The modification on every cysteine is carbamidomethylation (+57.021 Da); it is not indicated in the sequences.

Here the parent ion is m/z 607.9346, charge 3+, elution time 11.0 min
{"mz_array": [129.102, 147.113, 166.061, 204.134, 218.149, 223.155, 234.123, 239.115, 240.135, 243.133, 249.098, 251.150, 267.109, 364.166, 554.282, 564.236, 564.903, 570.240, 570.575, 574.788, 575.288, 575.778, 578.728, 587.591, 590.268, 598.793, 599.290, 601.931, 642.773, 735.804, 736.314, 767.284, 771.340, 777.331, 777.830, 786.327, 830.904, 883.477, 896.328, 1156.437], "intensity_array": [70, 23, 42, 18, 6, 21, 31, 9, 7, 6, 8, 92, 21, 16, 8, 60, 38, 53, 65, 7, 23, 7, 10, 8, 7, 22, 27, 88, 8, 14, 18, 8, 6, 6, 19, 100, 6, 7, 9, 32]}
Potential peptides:
* IHTGEKPYECN(+0.98)QCGK	long shot, 15%
* IHTGEKPYECNQ(+0.98)CGK	long shot, 10%
Localization is not certain.
Marked peaks, taking the likeliest candidate: {"147.113": "y1 +K", "204.134": "y2 +G", "364.166": "y3 +C", "767.284": "y6 +CN(+0.98)Q", "896.328": "y7 +E", "1156.437": "y9 +PY", "578.728": "y9++", "642.773": "y10++ +K", "735.804": "y12++ +GE", "786.327": "y13++ +T", "570.240": "y14+++ +H", "251.150": "b2 +IH", "129.102": "y1-H2O", "777.331": "y13-H2O++", "223.155": "a2", "601.931": "precursor-H2O+++", "239.115": "internal HT", "570.575": "y14+++ M+1"}

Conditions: The biological material was derived from Homo sapiens. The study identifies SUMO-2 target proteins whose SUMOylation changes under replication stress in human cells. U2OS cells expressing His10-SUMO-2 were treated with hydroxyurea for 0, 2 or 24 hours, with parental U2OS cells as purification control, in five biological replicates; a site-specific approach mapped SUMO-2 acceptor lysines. Sample details: strain: U2OS; treatment: hydroxyurea; time: 2 h; extract: His10-SUMO-2 conjugate purification (denaturing). Digestion enzyme: trypsin. Spectra were acquired by HCD fragmentation.